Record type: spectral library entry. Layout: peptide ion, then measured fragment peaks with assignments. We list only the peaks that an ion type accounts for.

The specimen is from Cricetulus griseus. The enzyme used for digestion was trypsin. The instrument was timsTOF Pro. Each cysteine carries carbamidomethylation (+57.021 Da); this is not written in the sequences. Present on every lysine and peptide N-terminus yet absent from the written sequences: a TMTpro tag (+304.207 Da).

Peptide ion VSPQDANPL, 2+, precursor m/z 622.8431
<peaks>
229.154[0.503] y2
326.167[0.079] y3-NH3
376.292[0.103] a1
404.279[0.468] b1
491.313[1.000] b2
716.422[0.256] b4
831.456[0.671] b5
999.501[0.071] b7-NH3
1016.538[0.069] b7
</peaks>
P(correct): 98%

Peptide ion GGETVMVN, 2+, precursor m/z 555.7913
<peaks>
104.052[0.136] immonium M
391.265[0.018] a2
419.258[0.134] b2
520.309[0.072] a3
548.299[0.391] b3
621.350[0.135] a4
631.339[0.372] b4-H2O
649.346[1.000] b4
720.420[0.308] a5
730.405[0.086] b5-H2O
748.415[0.612] b5
851.461[0.023] a6
879.460[0.057] b6
</peaks>
P(correct): 95%

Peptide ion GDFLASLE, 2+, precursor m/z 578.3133
<peaks>
120.081[0.468] immonium F
148.061[0.122] y1
159.076[0.013] internal AS
261.141[0.011] y2
348.173[0.010] y3
362.242[0.021] b1
477.262[0.547] b2
596.337[0.325] a3
624.327[1.000] b3
709.417[0.073] a4
719.409[0.029] b4-H2O
737.412[0.310] b4
780.453[0.018] a5
808.450[0.105] b5
867.485[0.014] a6
895.488[0.057] b6
</peaks>
P(correct): 99%

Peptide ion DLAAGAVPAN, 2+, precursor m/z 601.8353
<peaks>
187.073[0.191] y2-NH3
204.100[0.118] y2
284.124[0.045] y3-NH3
301.151[0.161] y3
420.242[0.186] b1
533.326[0.267] b2
576.362[0.067] a3
604.362[0.577] b3
675.398[0.274] b4
732.420[1.000] b5
775.464[0.453] a6
803.456[0.994] b6
874.538[0.041] a7
902.527[0.088] b7
</peaks>
P(correct): 99%